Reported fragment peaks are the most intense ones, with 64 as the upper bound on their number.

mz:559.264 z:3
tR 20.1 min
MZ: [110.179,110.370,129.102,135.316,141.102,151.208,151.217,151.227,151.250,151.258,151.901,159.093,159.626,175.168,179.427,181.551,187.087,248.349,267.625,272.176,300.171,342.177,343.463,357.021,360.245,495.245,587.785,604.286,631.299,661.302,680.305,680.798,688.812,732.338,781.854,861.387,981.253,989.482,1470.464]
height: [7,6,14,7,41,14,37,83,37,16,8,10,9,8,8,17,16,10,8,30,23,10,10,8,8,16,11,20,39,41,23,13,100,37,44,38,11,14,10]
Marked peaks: 604.29 y(7); 661.30 y(8); 732.34 y(9); 861.39 y(10); 989.48 y(11); 495.25 y(11)^2+; 587.79 y(13)^2+; 631.30 y(14)^2+; 688.81 y(15)^2+; 781.85 y(16)^2+; 300.17 b(2); 680.31 y(15)-NH3^2+; 272.18 a(2); 159.09 imm(W)
Potential peptides: {"LWDSGQKEAGGGGNGSR": "99%"}
Mods: none | Monoisotopic mass: 1674.7710 Da | Intensity explained: 52% | Backbone bonds with an ion: 9 of 16 | Protein's organism: Homo sapiens | Measured neutral mass: 1674.770 Da

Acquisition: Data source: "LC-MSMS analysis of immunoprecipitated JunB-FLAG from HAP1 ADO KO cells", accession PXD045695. The sample was taken from Homo sapiens. Experimental condition: strain: HAP1; material: cells; genotype: ADO knockout, transfected with JUNB-FLAG plasmid; health: chronic myelogenous leukemia derived cell line; treatment: non-targeting control siRNA; dose: 25 nM siRNA; medium: IMDM; extract: JUNB-FLAG immunoprecipitation (Flag-Trap), Arg-C digest. The measurements used Orbitrap Eclipse as the mass spectrometer and HCD for fragmentation.